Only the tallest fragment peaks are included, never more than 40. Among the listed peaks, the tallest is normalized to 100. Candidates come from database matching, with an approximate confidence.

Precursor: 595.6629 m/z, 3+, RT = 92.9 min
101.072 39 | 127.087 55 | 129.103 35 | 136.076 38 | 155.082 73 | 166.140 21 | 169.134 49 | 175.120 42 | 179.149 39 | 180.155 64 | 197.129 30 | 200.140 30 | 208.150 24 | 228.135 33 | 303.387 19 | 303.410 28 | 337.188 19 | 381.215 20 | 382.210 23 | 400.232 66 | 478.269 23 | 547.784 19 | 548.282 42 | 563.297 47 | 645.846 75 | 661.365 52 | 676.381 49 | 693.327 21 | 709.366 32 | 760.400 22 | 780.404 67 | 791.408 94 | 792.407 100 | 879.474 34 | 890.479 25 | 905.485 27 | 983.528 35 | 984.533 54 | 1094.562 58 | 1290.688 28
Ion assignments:
175.120: y1
709.366: y5
780.404: y6
879.474: y7
1094.562: y9
547.784: y9(2+)
1290.688: y11
645.846: y11(2+)
155.082: b2
382.210: b4
478.269: b5-17
127.087: a2
101.072: Q immonium
136.076: Y immonium
ID: GPLNIPVSQVAYNKER
Probability: 0.99
Alternative assignments: none
Theoretical neutral mass: 1783.9581 Da | Precursor mass error: +4.9 ppm | Intensity explained: 37% | Cleavages seen: 8 of 15 | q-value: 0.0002 | Residues the ladder does not order: G1-P2, L3-N4, P6-V7, S8-Q9, Y12-E15
Apparently also in the isolation window: EGVLMLASTNR [z=2] - y5 548.282, y6 661.365, y7 792.407, y8 905.485

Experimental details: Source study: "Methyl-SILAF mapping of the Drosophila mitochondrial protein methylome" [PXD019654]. The sample derives from Drosophila melanogaster. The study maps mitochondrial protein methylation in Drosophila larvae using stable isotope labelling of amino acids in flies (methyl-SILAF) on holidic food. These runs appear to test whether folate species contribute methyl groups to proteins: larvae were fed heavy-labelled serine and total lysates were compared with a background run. For digestion, trypsin was used. Fragment ions were generated by HCD.